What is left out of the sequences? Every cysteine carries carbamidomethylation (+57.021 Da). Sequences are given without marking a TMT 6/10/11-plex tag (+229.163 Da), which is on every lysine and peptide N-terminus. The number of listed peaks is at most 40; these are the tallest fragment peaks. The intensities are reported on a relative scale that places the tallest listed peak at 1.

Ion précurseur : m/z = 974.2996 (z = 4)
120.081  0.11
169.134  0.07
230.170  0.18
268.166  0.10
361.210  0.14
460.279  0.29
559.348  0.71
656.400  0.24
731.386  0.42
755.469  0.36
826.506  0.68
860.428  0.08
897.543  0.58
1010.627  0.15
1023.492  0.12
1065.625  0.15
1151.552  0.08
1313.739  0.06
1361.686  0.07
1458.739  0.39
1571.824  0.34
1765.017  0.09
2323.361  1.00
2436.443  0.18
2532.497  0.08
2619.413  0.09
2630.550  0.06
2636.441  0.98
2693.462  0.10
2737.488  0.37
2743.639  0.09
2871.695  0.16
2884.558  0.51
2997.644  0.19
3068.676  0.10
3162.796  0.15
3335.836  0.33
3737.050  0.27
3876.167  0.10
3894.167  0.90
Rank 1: MVVPVAALFTPLKERPDLPPIQYEPVLCSR (prob. 99%)
Mods: only the fixed ones; Elemental formula: C174[13C]8H295N41[15N]2O46S2; Calculated monoisotopic mass: 3893.1717 Da; Mass error: -0.6 ppm; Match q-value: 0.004; From protein: Protein transport protein Sec23A (SEC23A, Q15436); Residues: 34-63; Species: Homo sapiens
Labelled peaks: {"120.081": "F immonium", "230.170": "tag ion", "268.166": "int. PVA", "361.210": "b1", "460.279": "b2", "559.348": "b3", "656.400": "b4", "731.386": "y6", "755.469": "b5", "826.506": "b6", "860.428": "y7", "897.543": "b7", "1010.627": "b8", "1023.492": "y8", "1151.552": "y9", "1361.686": "y11", "1458.739": "y12", "1571.824": "y13", "2323.361": "b17", "2436.443": "b18", "2619.413": "y20-NH3", "2630.550": "b20", "2636.441": "y20", "2737.488": "y21", "2743.639": "b21", "2871.695": "b22", "2884.558": "y22", "2997.644": "y23", "3068.676": "y24", "3335.836": "y27", "3894.167": "prec"}

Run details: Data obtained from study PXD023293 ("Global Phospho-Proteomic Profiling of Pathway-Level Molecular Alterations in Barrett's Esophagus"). Organism of origin: Homo sapiens. Experimental condition: material: esophageal biopsy; multiplexed: Barrett's esophagus, paired adjacent normal and non-Barrett's control biopsies. The proteins had been digested by trypsin. MS/MS acquired on Q Exactive HF-X. Fragment peaks have been charge-reduced to 1+ wherever their charge could be determined.